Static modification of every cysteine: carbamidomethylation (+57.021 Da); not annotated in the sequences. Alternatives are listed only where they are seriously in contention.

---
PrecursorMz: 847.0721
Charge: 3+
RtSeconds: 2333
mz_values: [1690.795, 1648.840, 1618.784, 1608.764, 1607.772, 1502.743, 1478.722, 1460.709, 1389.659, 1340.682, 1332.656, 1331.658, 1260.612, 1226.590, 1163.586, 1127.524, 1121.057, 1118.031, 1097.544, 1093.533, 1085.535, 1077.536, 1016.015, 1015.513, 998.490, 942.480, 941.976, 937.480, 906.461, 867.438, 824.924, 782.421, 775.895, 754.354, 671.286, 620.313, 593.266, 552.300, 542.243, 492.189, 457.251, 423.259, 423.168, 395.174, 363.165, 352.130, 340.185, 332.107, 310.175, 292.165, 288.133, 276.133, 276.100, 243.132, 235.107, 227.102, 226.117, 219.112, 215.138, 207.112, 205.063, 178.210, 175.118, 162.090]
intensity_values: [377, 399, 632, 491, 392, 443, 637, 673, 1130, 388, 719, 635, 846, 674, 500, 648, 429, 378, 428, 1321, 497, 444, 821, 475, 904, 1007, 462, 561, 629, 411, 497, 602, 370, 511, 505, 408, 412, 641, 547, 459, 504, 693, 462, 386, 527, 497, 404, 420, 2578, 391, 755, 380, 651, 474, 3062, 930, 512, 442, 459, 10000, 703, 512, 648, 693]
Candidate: SFAGM(+15.99)FAYVSNRVPEISDELYK
ID confidence: 99%
Alternatives: none in contention
Modifications: oxidation on M5
Formula: C115H171N27O36S
Taxon: Flavobacterium johnsoniae
Residues whose order the peaks leave open: A3-G4, V9-V13, P14-E15, S17-D18, Y21-K22
Labelled peaks: [(205.06, "int GM(+15.99)"), (207.11, "a2"), (215.14, "int EI-CO"), (219.11, "int FA"), (227.10, "int PE"), (235.11, "b2"), (243.13, "int EI"), (276.10, "int AGM(+15.99)"), (276.13, "int FAG"), (288.13, "b3-H2O"), (292.17, "y2-H2O"), (310.18, "y2"), (332.11, "int SDE"), (340.19, "int PEI"), (352.13, "int GM(+15.99)F"), (363.17, "b4"), (423.17, "int FAGM(+15.99)"), (423.26, "y3"), (457.25, "int VSNR"), (492.19, "b5-H2O"), (542.24, "int PEISD"), (552.30, "y4"), (593.27, "b6-CH4SO"), (671.29, "int PEISDE"), (754.35, "y6"), (824.92, "y14^2"), (867.44, "y7"), (906.46, "y15^2"), (941.98, "y16^2"), (942.48, "y16^2+i"), (1015.51, "y17^2"), (1016.02, "y17^2+i"), (1093.53, "y9"), (1226.59, "y21^2"), (1608.76, "b15-CH4SO"), (1648.84, "y14")]

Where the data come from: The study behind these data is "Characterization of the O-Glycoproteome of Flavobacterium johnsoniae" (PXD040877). The sample was sourced from Flavobacterium johnsoniae UW101. Recorded for this sample: strain: UW101; material: soluble fraction; extract: SDS-PAGE gel bands, trypsin digest. The proteins were cleaved with trypsin. Run on Orbitrap Fusion Lumos.